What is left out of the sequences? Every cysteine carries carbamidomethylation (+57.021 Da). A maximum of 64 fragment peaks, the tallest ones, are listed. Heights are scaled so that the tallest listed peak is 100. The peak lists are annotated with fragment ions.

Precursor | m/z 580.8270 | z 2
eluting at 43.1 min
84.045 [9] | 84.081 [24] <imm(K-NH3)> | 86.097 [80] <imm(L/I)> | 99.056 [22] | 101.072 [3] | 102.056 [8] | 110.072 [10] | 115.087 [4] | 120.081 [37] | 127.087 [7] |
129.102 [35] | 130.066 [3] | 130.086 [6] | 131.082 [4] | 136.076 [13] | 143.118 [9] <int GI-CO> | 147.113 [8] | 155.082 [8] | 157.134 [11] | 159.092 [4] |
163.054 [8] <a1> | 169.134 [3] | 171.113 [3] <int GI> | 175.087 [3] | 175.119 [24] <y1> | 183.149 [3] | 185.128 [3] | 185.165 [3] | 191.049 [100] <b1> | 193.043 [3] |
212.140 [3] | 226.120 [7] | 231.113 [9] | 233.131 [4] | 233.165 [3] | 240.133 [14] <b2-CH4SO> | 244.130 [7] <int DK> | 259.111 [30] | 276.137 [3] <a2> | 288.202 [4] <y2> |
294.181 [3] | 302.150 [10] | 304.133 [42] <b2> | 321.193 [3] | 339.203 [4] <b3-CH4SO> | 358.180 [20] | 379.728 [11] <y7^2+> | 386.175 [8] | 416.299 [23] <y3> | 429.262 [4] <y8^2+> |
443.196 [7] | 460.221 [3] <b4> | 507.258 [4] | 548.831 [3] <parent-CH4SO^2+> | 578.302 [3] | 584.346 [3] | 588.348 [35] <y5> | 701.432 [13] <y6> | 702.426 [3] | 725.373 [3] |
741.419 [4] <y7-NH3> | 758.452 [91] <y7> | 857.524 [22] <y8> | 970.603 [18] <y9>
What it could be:
- (carb)-M(ox)LVGIGDKIR (confidence 99%)
PTMs: carbamylation on the N-terminus and oxidation on M1
Chemical formula: C49H89N15O15S
Explained intensity: 62%
Species: Homo sapiens
Neutral mass: 1159.639 Da
Stretches of unproven order: G6-D7

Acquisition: Species sampled: Homo sapiens. Recorded for this sample: material: lung tissue; clinical group: lung squamous cell carcinoma tumor; method: label-free LC-MS/MS, Q Exactive, basic reversed-phase fractionation; fraction: bRPLC fraction 03. MS2 fragmentation method: HCD.